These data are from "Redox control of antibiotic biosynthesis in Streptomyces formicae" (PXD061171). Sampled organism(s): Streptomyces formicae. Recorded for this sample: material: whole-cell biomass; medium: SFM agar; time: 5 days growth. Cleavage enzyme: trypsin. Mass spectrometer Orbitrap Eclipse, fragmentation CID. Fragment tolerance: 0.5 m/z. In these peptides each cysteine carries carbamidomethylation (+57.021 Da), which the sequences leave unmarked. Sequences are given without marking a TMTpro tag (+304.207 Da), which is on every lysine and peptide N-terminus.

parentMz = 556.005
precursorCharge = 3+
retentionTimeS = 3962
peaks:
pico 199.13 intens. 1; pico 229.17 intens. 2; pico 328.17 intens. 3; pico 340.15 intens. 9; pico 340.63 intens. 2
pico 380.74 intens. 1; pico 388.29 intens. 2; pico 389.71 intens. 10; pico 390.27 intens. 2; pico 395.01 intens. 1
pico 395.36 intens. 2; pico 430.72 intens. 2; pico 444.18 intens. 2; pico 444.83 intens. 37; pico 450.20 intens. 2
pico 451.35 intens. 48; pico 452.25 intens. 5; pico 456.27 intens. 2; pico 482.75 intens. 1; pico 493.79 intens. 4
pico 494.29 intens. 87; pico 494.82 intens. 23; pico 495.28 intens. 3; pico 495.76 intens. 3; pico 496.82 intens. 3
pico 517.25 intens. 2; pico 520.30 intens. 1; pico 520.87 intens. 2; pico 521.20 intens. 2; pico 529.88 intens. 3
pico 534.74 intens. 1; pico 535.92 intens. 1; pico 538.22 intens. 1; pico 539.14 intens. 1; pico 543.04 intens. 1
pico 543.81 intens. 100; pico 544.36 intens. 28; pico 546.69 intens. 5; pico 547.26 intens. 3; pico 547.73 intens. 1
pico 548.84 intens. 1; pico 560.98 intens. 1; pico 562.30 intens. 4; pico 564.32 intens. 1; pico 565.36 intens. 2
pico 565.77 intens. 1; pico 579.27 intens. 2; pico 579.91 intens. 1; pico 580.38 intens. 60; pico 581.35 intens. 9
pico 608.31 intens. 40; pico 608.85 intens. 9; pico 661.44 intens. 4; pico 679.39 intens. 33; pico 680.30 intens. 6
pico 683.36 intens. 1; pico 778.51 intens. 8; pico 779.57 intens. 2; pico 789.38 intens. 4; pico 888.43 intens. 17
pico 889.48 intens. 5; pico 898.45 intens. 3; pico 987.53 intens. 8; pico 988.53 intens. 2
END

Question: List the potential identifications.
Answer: AGLEGGVVVEK (confident)

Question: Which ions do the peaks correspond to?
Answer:
451.35,y1
580.38,y2
679.39,y3
340.15,y3 2+
778.51,y4
389.71,y4 2+
789.38,b6
888.43,b7
444.83,b7 2+
987.53,b8
494.29,b8 2+
543.81,b9 2+
608.31,b10 2+
562.30,y2-H2O
661.44,y3-H2O
452.25,y1 M+1
581.35,y2 M+1
680.30,y3 M+1
779.57,y4 M+1
889.48,b7 M+1
988.53,b8 M+1

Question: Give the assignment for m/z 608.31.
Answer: m/z 608.31 is identified as b10 2+, representing the first 10 residues (AGLEGGVVVE), charge 2+.

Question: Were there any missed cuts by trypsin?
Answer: No, none.